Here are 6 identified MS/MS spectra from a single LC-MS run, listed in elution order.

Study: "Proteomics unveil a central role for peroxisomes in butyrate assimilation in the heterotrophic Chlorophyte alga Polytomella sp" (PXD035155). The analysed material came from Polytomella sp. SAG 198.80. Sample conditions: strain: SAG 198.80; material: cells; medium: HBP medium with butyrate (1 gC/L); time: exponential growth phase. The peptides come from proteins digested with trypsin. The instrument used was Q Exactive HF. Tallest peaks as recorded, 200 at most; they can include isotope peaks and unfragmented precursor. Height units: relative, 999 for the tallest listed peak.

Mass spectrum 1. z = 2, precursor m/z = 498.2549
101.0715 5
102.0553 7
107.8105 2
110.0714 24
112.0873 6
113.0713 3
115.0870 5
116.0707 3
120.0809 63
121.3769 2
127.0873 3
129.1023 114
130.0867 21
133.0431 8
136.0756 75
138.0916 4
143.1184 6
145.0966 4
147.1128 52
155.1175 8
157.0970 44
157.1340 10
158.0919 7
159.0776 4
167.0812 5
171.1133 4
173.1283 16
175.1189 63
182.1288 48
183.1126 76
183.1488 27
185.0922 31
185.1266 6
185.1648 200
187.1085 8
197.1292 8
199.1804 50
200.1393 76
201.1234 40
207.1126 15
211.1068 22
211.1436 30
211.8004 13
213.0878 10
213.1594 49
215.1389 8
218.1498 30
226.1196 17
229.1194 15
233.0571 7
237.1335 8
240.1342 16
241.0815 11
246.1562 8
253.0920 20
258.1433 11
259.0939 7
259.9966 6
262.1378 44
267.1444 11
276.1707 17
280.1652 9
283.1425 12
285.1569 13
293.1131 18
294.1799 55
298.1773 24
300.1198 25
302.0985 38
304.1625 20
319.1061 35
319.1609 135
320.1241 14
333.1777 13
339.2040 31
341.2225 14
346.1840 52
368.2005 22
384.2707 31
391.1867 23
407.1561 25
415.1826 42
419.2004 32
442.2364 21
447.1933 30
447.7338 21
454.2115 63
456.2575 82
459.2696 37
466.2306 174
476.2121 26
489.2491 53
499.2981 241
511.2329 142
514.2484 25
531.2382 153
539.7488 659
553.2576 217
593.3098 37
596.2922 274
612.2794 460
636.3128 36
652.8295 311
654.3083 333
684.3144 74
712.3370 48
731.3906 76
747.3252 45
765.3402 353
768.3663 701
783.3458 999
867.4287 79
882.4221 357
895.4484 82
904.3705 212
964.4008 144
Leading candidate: QVGVTGC(+57.02)FK [0.99]
Calculated monoisotopic mass: 994.4906 Da | Mass error: +4.7 ppm | Residues the ladder does not order: none
Explained peaks: 101.0715 is a1 | 120.0809 is immonium F | 129.1023 is y1-H2O | 130.0867 is y1-NH3 | 133.0431 is immonium C(cam) | 147.1128 is y1 | 200.1393 is a2 | 211.1068 is b2-NH3 | 240.1342 is internal GVT-H2O | 258.1433 is internal GVT | 267.1444 is b3-H2O | 276.1707 is y2-H2O | 285.1569 is b3 | 294.1799 is y2 | 319.1061 is internal TGC(+57.02) | 454.2115 is y3 | 489.2491 is parent-H2O 2+ | 511.2329 is y4 | 612.2794 is y5 | 684.3144 is b7-H2O | 768.3663 is y7 | 867.4287 is y8

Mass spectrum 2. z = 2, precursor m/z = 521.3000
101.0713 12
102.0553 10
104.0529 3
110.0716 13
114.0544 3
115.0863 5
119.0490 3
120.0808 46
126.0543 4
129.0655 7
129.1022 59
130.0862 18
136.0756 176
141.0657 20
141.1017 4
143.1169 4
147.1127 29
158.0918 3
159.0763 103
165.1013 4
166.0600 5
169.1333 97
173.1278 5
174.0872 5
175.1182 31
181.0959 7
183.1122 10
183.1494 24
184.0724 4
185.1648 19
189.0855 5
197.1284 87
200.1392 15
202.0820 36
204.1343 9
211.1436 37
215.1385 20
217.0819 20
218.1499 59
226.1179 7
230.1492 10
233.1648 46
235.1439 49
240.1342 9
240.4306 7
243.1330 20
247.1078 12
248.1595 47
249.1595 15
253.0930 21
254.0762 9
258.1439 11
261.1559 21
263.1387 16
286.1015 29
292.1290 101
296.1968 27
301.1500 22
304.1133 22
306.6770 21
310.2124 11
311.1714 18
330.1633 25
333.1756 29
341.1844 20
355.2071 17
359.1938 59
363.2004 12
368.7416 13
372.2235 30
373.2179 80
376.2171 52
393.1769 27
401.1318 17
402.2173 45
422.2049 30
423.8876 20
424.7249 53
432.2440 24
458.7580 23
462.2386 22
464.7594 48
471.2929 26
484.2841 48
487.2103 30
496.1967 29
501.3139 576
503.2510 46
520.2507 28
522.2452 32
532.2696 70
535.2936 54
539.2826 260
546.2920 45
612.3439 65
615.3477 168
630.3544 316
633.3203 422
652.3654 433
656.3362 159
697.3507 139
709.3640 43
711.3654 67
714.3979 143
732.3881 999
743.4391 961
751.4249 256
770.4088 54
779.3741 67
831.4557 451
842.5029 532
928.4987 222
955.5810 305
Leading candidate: IPVVSNVDAK [0.99]
Calculated monoisotopic mass: 1040.5866 Da | Mass error: -1.1 ppm | Residues the ladder does not order: none
Explained peaks: 129.1022 is y1-H2O | 130.0862 is y1-NH3 | 147.1127 is y1 | 183.1494 is a2 | 200.1392 is y2-H2O | 211.1436 is b2 | 218.1499 is y2 | 296.1968 is internal PVV | 301.1500 is internal VSN | 310.2124 is b3 | 333.1756 is y3 | 432.2440 is y4 | 464.7594 is y9 2+ | 546.2920 is y5 | 633.3203 is y6 | 732.3881 is y7 | 831.4557 is y8

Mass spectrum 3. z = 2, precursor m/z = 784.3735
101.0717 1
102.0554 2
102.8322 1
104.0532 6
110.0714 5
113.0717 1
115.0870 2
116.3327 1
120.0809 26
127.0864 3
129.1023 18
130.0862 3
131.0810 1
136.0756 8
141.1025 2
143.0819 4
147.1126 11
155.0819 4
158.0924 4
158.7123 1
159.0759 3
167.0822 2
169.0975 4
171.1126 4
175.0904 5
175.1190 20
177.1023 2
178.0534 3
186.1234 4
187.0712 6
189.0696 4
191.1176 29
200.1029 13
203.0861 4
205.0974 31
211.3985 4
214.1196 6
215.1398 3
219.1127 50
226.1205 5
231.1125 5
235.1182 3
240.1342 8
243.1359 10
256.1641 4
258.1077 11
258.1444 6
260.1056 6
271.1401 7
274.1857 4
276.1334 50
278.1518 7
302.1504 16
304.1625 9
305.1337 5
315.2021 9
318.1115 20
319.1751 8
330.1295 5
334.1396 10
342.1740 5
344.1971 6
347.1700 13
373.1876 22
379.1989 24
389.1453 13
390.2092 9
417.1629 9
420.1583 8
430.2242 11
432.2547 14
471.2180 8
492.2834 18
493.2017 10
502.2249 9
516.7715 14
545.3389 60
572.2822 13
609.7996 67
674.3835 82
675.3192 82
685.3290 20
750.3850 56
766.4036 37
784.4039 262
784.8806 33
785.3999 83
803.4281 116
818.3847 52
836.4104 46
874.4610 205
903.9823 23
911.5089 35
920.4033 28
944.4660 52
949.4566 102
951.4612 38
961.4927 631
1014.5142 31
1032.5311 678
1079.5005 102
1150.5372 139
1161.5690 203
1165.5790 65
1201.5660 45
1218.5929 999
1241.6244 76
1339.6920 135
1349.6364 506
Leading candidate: FAMGEASAEELKER [0.99]
Calculated monoisotopic mass: 1566.7348 Da | Mass error: -1.5 ppm | Residues the ladder does not order: F1-A2
Explained peaks: 102.0554 is immonium E | 104.0532 is immonium M | 120.0809 is immonium F | 131.0810 is internal AS-CO | 158.0924 is y1-NH3 | 159.0759 is internal AS | 175.0904 is internal AM-CO | 175.1190 is y1 | 187.0712 is internal GE | 189.0696 is internal MG | 191.1176 is a2 | 203.0861 is internal AM | 215.1398 is internal EL-CO | 219.1127 is b2 | 240.1342 is internal KE-H2O | 243.1359 is internal EL | 258.1077 is internal GEA | 258.1444 is internal KE | 260.1056 is internal AMG | 304.1625 is y2 | 318.1115 is internal MGE | 330.1295 is internal AEE | 389.1453 is internal AMGE | 417.1629 is internal SAEE | 432.2547 is y3 | 516.7715 is y9 2+ | 545.3389 is y4 | 572.2822 is y10-H2O 2+ | 609.7996 is y11 2+ | 674.3835 is y5 | 675.3192 is y12 2+ | 803.4281 is y6 | 874.4610 is y7 | 944.4660 is y8-NH3 | 961.4927 is y8 | 1014.5142 is y9-H2O | 1032.5311 is y9 | 1161.5690 is y10 | 1201.5660 is y11-NH3 | 1218.5929 is y11 | 1349.6364 is y12

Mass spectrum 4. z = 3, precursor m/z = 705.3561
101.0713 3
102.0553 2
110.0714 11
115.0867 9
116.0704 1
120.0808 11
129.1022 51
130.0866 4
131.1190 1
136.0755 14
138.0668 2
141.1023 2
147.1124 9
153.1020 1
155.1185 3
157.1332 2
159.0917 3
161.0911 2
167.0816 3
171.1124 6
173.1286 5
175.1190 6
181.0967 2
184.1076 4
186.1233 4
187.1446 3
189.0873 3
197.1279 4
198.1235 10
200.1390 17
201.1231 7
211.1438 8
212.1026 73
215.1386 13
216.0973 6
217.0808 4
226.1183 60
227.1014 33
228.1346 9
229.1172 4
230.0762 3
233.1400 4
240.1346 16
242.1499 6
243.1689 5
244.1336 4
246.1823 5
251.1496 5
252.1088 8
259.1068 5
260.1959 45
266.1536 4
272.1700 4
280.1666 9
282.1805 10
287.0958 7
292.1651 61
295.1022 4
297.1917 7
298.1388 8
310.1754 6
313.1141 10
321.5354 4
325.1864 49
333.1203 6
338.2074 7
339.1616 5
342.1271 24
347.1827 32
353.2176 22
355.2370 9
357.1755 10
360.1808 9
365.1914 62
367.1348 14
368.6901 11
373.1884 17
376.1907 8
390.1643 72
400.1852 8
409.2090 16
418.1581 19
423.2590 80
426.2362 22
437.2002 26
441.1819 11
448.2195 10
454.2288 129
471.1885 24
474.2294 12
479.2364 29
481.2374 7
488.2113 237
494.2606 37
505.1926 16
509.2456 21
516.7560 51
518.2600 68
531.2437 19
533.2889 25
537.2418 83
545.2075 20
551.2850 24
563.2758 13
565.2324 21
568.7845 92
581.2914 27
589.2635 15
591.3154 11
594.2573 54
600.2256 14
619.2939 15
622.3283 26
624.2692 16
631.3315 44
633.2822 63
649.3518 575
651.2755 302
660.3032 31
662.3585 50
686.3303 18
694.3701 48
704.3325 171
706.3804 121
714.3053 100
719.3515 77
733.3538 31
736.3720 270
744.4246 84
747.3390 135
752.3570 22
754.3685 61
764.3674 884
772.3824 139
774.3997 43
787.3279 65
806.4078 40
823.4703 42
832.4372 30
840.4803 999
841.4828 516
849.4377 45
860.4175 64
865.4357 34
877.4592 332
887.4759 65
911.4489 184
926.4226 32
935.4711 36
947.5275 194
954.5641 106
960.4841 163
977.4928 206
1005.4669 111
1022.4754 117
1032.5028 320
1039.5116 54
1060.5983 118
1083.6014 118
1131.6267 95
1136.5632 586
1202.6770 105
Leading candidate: NIHNDGLITPQFDPEYKL [0.99]
Calculated monoisotopic mass: 2113.0480 Da | Mass error: -0.7 ppm | Residues the ladder does not order: N1-I2, F12-D13, P14-E15, K17-L18
Explained peaks: 101.0713 is immonium Q | 102.0553 is immonium E | 110.0714 is immonium H | 120.0808 is immonium F | 136.0755 is immonium Y | 171.1124 is internal GL | 187.1446 is internal IT-CO | 197.1279 is internal IT-H2O | 198.1235 is internal PQ-CO | 200.1390 is a2 | 215.1386 is internal IT | 226.1183 is internal PQ | 227.1014 is internal PE | 228.1346 is b2 | 230.0762 is internal ND | 243.1689 is y2-NH3 | 251.1496 is internal IH | 252.1088 is internal HN | 260.1959 is y2 | 287.0958 is internal NDG | 292.1651 is internal YK | 325.1864 is y5 2+ | 342.1271 is internal DPE | 347.1827 is b3-H2O | 365.1914 is b3 | 367.1348 is internal HND | 373.1884 is internal PQF | 390.1643 is internal PEY | 423.2590 is y3 | 479.2364 is b4 | 481.2374 is b9-NH3 2+ | 488.2113 is internal PQFD | 505.1926 is internal DPEY | 518.2600 is internal PEYK | 568.7845 is y9 2+ | 594.2573 is b5 | 631.3315 is y5-H2O | 633.2822 is b6-H2O | 649.3518 is y5 | 651.2755 is b6 | 714.3053 is internal PQFDPE | 733.3538 is b13 2+ | 736.3720 is a7 | 747.3390 is b7-NH3 | 764.3674 is b7 | 860.4175 is b8-NH3 | 877.4592 is b8 | 911.4489 is y7 | 960.4841 is b9-H2O | 1022.4754 is y8-NH3 | 1039.5116 is y8 | 1136.5632 is y9
Probably mixed in: QLISSQDIVVPEAC(+57.02)SIEVK (3+, m/z 705.71): 147.1124 is y1 | 242.1499 is b2 | 246.1823 is y2 | 772.3824 is b7 | 806.4078 is y7 | 1032.5028 is y9 | 1083.6014 is b10

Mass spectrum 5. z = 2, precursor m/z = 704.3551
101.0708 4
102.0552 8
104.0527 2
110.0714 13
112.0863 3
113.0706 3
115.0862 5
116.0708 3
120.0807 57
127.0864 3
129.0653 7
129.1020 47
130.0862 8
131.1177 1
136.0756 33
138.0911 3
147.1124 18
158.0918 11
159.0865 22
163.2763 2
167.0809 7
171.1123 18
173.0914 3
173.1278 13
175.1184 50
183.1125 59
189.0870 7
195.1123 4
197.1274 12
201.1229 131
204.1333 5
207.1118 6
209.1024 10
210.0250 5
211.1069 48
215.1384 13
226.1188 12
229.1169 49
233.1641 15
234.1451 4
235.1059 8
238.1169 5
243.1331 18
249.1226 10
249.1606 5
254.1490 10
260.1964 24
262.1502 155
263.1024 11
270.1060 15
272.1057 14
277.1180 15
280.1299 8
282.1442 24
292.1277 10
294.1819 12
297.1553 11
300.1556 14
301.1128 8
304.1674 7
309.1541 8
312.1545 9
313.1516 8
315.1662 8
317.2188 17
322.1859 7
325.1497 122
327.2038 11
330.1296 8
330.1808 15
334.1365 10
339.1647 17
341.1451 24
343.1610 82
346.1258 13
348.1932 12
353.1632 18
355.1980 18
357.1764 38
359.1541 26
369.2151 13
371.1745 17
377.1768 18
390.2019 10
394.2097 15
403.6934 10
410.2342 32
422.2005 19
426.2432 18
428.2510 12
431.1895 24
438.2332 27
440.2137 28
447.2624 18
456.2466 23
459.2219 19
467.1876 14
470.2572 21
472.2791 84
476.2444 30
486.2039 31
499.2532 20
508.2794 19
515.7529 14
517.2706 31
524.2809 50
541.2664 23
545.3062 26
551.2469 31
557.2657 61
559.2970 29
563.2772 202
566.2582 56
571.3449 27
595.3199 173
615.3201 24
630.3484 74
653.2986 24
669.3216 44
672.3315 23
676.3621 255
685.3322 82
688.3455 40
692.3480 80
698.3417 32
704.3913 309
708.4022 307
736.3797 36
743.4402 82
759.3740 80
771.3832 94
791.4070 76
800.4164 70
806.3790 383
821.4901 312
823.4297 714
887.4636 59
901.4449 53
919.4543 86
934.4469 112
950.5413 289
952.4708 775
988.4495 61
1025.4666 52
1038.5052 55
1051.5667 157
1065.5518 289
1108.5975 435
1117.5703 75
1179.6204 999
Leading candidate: EVNLEFLSVDSR [0.99]
Calculated monoisotopic mass: 1406.7042 Da | Mass error: -6.0 ppm | Residues the ladder does not order: E1-V2
Explained peaks: 102.0552 is a1 | 112.0863 is immonium R-NH3 | 120.0807 is immonium F | 158.0918 is y1-NH3 | 175.1184 is y1 | 201.1229 is a2 | 211.1069 is b2-H2O | 215.1384 is internal LE-CO | 229.1169 is b2 | 243.1331 is internal LE | 249.1226 is internal EF-CO | 262.1502 is y2 | 277.1180 is internal EF | 315.1662 is a3 | 325.1497 is b3-H2O | 327.2038 is internal VNL | 330.1808 is internal FLS-H2O | 339.1647 is internal NLE-H2O | 343.1610 is b3 | 348.1932 is internal FLS | 357.1764 is internal NLE | 377.1768 is y3 | 390.2019 is internal LEF | 428.2510 is a4 | 438.2332 is b4-H2O | 447.2624 is internal FLSV | 456.2466 is b4 | 459.2219 is y4-NH3 | 476.2444 is y4 | 524.2809 is y9-H2O 2+ | 563.2772 is y5 | 676.3621 is y6 | 823.4297 is y7 | 952.4708 is y8 | 1065.5518 is y9

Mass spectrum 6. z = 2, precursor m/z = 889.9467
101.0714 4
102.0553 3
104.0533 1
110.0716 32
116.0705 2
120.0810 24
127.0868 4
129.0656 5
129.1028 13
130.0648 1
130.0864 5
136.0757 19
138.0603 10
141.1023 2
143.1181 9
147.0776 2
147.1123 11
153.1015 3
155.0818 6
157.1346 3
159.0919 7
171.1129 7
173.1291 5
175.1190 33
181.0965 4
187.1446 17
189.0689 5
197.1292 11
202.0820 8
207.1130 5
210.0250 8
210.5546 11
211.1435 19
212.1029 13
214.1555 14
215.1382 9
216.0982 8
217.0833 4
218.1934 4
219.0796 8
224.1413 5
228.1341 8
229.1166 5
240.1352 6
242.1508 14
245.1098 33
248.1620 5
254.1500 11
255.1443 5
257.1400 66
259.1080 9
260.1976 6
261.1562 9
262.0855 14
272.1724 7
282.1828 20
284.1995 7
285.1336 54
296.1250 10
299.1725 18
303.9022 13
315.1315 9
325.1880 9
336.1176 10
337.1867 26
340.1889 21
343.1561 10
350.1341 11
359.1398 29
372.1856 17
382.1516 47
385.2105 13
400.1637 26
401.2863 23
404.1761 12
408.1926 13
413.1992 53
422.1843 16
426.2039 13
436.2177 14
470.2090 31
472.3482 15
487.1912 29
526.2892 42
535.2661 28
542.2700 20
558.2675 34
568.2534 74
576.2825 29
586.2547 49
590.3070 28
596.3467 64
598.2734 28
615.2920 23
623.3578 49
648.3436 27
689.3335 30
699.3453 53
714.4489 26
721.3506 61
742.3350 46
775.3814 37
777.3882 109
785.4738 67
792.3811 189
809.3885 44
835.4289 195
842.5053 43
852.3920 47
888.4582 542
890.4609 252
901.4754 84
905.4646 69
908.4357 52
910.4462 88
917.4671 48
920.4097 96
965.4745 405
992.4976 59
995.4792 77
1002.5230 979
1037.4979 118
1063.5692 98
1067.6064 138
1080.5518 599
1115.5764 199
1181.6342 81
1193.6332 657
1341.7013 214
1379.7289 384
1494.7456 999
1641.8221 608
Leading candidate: HFDSVIGLSQLMFER [0.99]
Calculated monoisotopic mass: 1777.8821 Da | Mass error: -1.9 ppm | Residues the ladder does not order: G7-L8, S9-E14
Explained peaks: 101.0714 is immonium Q | 102.0553 is immonium E | 104.0533 is immonium M | 110.0716 is immonium H | 120.0810 is immonium F | 143.1181 is internal IG-CO | 171.1129 is internal IG | 175.1190 is y1 | 214.1555 is internal QL-CO | 216.0982 is internal SQ | 242.1508 is internal QL | 257.1400 is a2 | 285.1336 is b2 | 350.1341 is internal FDS | 382.1516 is b3-H2O | 400.1637 is b3 | 487.1912 is b4 | 558.2675 is a5 | 568.2534 is b5-H2O | 586.2547 is b5 | 590.3070 is b11-H2O 2+ | 699.3453 is b6 | 910.4462 is y7 | 1080.5518 is y9 | 1193.6332 is y10 | 1379.7289 is y12 | 1494.7456 is y13 | 1641.8221 is y14